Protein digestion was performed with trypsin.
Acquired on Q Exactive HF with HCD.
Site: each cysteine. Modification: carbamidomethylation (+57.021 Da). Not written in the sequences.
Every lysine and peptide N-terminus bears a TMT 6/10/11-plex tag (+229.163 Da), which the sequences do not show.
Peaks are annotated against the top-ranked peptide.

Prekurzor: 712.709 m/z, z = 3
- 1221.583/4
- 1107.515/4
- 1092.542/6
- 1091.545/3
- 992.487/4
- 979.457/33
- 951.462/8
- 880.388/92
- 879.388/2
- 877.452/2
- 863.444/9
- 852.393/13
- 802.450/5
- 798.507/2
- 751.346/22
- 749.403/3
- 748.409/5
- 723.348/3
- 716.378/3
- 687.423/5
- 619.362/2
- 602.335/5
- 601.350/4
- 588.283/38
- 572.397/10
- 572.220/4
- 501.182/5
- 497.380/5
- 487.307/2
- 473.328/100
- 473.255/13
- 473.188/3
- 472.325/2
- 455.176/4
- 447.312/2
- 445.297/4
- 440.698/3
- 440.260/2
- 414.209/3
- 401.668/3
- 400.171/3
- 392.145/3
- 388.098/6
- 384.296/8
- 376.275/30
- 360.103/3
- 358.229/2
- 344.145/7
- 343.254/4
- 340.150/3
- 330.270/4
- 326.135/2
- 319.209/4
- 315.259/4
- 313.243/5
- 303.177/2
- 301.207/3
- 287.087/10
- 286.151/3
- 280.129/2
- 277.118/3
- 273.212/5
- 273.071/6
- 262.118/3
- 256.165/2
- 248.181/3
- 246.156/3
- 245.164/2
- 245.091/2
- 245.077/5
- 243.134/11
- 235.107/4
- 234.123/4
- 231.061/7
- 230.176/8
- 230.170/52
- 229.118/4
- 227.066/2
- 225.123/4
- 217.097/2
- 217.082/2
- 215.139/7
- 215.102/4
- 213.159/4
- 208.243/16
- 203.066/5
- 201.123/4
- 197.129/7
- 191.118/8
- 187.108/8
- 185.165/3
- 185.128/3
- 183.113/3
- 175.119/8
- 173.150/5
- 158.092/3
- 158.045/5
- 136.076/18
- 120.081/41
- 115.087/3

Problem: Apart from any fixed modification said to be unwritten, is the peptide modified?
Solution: No modification to report.

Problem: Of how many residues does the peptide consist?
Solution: Its length is 15 residues.

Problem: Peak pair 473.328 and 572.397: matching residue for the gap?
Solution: Gap 99.069: valine (V), residue mass 99.068.

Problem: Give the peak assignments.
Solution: 376.275 y1, 473.328 y2, 572.397 y3, 687.423 y4, 802.450 y5, 301.207 b1, 358.229 b2, 473.255 b3, 588.283 b4, 751.346 b5, 880.388 b6, 979.457 b7, 1092.542 b8, 1221.583 b9, 273.212 a1, 723.348 a5, 852.393 a6, 951.462 a7, 185.165 VL-CO internal, 187.108 DV-CO internal, 197.129 VP internal, 201.123 EV-CO internal, 203.066 DD-CO internal, 213.159 VL internal, 215.102 DV internal, 215.139 LE-CO internal, 225.123 LE-H2O internal, 229.118 EV internal, 231.061 DD internal, 243.134 LE internal, 344.145 LDD internal, 473.188 ELDD internal, 136.076 imm Y, 230.170 tag ion

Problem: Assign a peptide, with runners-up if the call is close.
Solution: AGDDYEVLELDDVPK
Conf.: 99%
Lower-ranked matches: n/a

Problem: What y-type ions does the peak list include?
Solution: y1, y2, y3, y4 and y5.